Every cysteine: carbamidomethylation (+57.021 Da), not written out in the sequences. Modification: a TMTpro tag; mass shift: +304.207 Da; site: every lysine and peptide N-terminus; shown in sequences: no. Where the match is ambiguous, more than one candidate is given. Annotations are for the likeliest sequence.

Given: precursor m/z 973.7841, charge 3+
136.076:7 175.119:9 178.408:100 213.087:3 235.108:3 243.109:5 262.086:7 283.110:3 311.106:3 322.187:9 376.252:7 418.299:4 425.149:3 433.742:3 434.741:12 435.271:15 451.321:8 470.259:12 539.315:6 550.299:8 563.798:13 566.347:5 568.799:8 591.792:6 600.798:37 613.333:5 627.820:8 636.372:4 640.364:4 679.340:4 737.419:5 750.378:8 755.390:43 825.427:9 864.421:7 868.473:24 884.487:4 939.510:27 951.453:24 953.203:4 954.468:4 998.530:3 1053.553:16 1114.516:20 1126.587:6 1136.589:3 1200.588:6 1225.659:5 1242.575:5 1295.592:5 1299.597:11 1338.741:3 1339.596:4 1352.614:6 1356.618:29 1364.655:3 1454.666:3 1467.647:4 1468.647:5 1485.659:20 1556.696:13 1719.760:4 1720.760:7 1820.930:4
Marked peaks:
ion	m/z
b4	755.390
y12	1356.618
b6	939.510
y8	951.453
b5	868.473
y9	1114.516
y13	1485.659
b7	1053.553
y3	435.271
y14	1556.696
y11	1299.597
y1	175.119
y2	322.187
y4	550.299
y6	750.378
imm. Y	136.076
y15 M+1	1720.760
b1	376.252
y7	864.421
int. NM(+15.99)	262.086
b2	539.315
b8	1200.588
y13-NH3	1468.647
int. GGQ	243.109
y10	1242.575
y15	1719.760
y12-NH3	1339.596
y13-H2O	1467.647
y5	679.340
b3	640.364
int. NM(+15.99)Y	425.149
int. M(+15.99)Y-CO	283.110
int. M(+15.99)Y	311.106
b8-CH4SO	1136.589
int. YA	235.108
Leading candidate: AYTDLANM(+15.99)YAEGGQYSNAEDIFR - 99%
Molecular formula: C121[13C]7H188N30[15N]2O44S
Theoretical neutral mass: 2918.3353 Da
Error: -1.7 ppm
Bond coverage: 22 of 22
Source protein: Interferon-induced protein with tetratricopeptide repeats 5 (IFIT5, Q13325)
Protein's organism: Homo sapiens
Measured neutral mass: 2918.330 Da
Specificity: one end was not made by the enzyme
Order not shown by the fragments: none

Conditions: Sample source (organism): Homo sapiens. Recorded for this sample: strain: HCT116; material: cell lysate; extract: soluble fraction after 48-58 °C heat gradient; multiplexed treatments: water control, O-acetyl-ADP-ribose, ADP-ribose, nicotinamide, NAD, AMP (1 mM each). Digestion of the proteins employed trypsin. Tandem mass spectra were obtained on Orbitrap Fusion Lumos by means of HCD fragmentation.